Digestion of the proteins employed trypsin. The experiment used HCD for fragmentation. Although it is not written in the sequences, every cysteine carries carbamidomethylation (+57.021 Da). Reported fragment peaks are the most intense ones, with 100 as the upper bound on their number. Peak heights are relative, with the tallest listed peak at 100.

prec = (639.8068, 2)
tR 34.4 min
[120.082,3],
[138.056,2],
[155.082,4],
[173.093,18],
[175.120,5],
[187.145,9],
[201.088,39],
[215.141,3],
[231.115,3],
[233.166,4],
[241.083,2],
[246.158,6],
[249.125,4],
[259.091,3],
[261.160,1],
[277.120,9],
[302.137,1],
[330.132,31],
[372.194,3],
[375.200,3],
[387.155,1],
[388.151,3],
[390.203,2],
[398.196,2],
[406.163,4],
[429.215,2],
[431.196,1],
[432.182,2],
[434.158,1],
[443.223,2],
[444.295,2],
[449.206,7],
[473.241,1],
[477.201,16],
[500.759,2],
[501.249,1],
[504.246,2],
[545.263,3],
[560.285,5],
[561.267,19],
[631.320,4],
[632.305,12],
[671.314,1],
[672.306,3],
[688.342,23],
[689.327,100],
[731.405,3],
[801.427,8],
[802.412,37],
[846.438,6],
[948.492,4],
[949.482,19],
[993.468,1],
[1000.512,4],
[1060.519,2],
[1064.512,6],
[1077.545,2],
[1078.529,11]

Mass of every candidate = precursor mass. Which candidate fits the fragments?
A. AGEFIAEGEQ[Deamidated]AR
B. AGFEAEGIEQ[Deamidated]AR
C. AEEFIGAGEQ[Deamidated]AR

Option C: AEEFIGAGEQ[Deamidated]AR. Counting the matched b and y ions gives 5 for A, 4 for B and 13 for C.

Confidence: 99%
Peak annotations: 120.08: immonium F; 173.09: a2; 175.12: y1; 201.09: b2; 233.17: int(FI-CO); 246.16: y2; 249.13: int(EF-CO); 261.16: int(FI); 277.12: int(EF); 302.14: a3; 330.13: b3; 372.19: int(EFI-H2O); 375.20: y3; 387.16: int(AGEQ[Deamidated]); 388.15: int(EEF-H2O); 390.20: int(EFI); 406.16: int(EEF); 449.21: a4; 477.20: b4; 504.25: y4; 561.27: y5; 632.31: y6; 671.31: y7-H2O; 672.31: y7-NH3; 689.33: y7; 802.41: y8; 949.48: y9; 1060.52: y10-H2O; 1078.53: y10